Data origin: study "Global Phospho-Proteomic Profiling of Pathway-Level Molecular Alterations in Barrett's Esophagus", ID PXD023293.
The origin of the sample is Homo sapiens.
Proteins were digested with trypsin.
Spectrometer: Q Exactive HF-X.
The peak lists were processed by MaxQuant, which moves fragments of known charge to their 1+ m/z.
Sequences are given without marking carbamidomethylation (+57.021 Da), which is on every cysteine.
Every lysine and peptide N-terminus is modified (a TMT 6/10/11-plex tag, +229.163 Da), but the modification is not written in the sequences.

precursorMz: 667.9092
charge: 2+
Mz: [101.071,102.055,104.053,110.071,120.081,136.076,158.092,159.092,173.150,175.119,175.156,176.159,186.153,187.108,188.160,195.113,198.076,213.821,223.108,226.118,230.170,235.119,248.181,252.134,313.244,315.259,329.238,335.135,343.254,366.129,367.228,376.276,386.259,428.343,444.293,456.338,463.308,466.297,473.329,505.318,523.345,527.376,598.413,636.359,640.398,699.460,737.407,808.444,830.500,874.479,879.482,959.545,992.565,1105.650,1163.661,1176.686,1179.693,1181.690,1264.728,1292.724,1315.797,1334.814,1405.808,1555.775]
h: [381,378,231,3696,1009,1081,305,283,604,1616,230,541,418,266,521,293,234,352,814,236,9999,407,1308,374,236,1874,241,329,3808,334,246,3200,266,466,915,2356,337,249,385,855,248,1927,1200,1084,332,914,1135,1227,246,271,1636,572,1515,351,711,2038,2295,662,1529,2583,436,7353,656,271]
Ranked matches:
1. LLAATMEK (0.99)
Modifications: only the fixed ones
Precursor error: -0.5 ppm
Source protein: E3 ubiquitin-protein ligase HECTD1 (HECTD1, Q9ULT8)
Protein's organism: Homo sapiens
Neutral mass: 1333.804 Da
Peak annotations: 102.055 imm(E); 104.053 imm(M); 230.170 whole tag; 315.259 a1; 343.254 b1; 376.276 y1; 428.343 a2; 456.338 b2; 505.318 y2; 527.376 b3; 598.413 b4; 636.359 y3; 699.460 b5; 737.407 y4; 808.444 y5; 830.500 b6; 879.482 y6; 959.545 b7; 992.565 y7; 1334.814 parent